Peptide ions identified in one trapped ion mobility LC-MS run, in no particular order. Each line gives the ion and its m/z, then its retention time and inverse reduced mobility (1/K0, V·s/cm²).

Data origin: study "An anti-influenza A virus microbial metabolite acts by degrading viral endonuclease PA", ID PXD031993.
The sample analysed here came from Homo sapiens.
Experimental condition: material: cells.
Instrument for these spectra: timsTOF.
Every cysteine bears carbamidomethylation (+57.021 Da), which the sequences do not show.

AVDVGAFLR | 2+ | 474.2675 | 53.7 min | 0.843
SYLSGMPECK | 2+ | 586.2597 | 28.1 min | 0.914
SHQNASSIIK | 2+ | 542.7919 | 8.3 min | 0.880
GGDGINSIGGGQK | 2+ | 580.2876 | 13.3 min | 0.885
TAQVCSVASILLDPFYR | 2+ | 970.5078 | 86.2 min | 1.168
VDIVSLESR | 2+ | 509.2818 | 36.5 min | 0.867
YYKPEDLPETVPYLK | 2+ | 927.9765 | 52.6 min | 1.141
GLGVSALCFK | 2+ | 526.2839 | 51.2 min | 0.899
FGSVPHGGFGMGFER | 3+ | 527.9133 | 45.1 min | 0.801
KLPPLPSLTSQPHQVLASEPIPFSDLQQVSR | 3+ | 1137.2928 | 73.0 min | 1.162
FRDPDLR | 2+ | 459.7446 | 13.5 min | 0.837
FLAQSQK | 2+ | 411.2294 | 31.1 min | 0.761
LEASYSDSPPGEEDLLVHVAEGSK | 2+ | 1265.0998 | 56.2 min | 1.314
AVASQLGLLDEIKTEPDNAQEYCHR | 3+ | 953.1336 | 52.3 min | 1.078
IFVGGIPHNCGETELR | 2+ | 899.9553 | 38.3 min | 1.142
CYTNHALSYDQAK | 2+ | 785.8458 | 15.0 min | 1.034
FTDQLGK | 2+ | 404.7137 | 15.2 min | 0.777
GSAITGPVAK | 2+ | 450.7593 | 13.5 min | 0.810
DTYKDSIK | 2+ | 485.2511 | 8.0 min | 0.846
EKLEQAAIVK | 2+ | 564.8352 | 15.5 min | 0.915
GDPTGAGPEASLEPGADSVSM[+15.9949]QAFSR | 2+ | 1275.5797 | 45.8 min | 1.299
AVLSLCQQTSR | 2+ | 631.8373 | 27.9 min | 0.940
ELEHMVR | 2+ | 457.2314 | 10.7 min | 0.842
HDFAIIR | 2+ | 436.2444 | 26.1 min | 0.821
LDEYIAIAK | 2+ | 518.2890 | 39.0 min | 0.870
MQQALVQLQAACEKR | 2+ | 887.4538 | 32.6 min | 1.166
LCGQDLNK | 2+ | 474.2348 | 9.2 min | 0.827
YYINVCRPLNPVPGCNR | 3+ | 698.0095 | 44.9 min | 0.884
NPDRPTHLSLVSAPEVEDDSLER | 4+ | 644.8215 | 42.3 min | 0.946
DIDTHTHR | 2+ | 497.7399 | 6.5 min | 0.821
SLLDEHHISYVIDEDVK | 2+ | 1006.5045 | 51.4 min | 1.222
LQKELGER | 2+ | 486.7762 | 28.5 min | 0.830
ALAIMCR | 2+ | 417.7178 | 28.4 min | 0.780
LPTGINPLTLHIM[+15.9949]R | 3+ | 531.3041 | 56.2 min | 0.841
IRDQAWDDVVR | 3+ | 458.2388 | 30.5 min | 0.770
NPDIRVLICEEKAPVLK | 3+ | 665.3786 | 68.1 min | 0.892
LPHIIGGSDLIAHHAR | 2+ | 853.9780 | 32.7 min | 1.155
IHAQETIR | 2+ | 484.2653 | 12.0 min | 0.848
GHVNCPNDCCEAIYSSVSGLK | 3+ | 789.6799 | 40.3 min | 0.893
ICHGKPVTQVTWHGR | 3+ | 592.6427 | 11.0 min | 0.902
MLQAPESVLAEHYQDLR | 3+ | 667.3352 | 53.3 min | 0.957
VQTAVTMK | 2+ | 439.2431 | 12.4 min | 0.799
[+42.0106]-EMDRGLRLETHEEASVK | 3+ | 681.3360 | 22.4 min | 0.907
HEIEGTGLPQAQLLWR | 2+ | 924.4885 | 57.7 min | 1.139
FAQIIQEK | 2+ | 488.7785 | 26.9 min | 0.845
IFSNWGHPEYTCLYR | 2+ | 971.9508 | 50.9 min | 1.192
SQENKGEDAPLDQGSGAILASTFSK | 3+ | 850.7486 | 50.6 min | 0.950
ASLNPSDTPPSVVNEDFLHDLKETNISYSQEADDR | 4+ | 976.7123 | 65.7 min | 0.979
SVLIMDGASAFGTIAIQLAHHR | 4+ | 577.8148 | 80.5 min | 0.876
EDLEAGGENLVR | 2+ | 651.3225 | 30.5 min | 0.958
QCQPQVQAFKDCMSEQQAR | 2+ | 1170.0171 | 29.5 min | 1.214
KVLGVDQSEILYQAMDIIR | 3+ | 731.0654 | 81.0 min | 0.997
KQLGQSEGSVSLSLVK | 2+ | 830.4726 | 34.7 min | 1.090
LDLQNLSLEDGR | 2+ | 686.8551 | 52.5 min | 0.978
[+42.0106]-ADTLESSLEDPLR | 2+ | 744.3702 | 71.2 min | 1.027
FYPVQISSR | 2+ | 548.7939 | 39.7 min | 0.888
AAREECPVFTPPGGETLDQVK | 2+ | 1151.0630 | 43.7 min | 1.277
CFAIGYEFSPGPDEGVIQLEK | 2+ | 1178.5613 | 75.7 min | 1.282
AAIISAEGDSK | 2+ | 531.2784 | 15.3 min | 0.875
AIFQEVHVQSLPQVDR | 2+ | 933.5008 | 50.1 min | 1.167
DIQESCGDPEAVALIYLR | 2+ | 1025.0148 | 77.1 min | 1.177
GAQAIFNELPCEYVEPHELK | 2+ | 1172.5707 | 62.0 min | 1.327
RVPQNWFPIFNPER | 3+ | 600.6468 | 67.0 min | 0.780
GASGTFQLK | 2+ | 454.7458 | 22.0 min | 0.811